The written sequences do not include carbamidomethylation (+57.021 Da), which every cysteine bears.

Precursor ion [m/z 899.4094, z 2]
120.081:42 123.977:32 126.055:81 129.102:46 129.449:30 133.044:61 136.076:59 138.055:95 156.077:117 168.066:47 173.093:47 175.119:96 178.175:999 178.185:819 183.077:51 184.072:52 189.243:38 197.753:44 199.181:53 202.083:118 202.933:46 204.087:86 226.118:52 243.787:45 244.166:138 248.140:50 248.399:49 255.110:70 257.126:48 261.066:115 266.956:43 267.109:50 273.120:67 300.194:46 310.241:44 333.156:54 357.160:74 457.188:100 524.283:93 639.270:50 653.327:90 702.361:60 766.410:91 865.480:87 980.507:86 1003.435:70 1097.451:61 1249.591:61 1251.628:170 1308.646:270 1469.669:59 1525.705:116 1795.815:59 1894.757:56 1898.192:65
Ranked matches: {"NSAGCGPSSDVIETFTR": 0.99}
Precursor error: +2.4 ppm
Bonds covered: 10 of 16
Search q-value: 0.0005
Protein match: Contactin-1 (Cntn1, P12960)
Location: 887-903
Protein's organism: Mus musculus
Observed mass: 1796.804 Da
Order not fixed by the main ion series: N1-S2, G4-C5, P7-S9, T14-T16
Peak identities: 175.119 = y1, 524.283 = y4, 653.327 = y5, 766.410 = y6, 865.480 = y7, 980.507 = y8, 1251.628 = y11, 1308.646 = y12, 1525.705 = y14, 202.083 = b2, 273.120 = b3, 184.072 = b2-H2O, 255.110 = b3-H2O, 120.081 = F immonium, 133.044 = C(cam) immonium

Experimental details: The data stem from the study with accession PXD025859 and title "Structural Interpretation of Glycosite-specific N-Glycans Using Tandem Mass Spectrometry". Sample details: organism: Mus musculus; material: brain; treatment: fucosidase. Protease used: trypsin. Data were collected with HCD fragmentation on Orbitrap Fusion Lumos.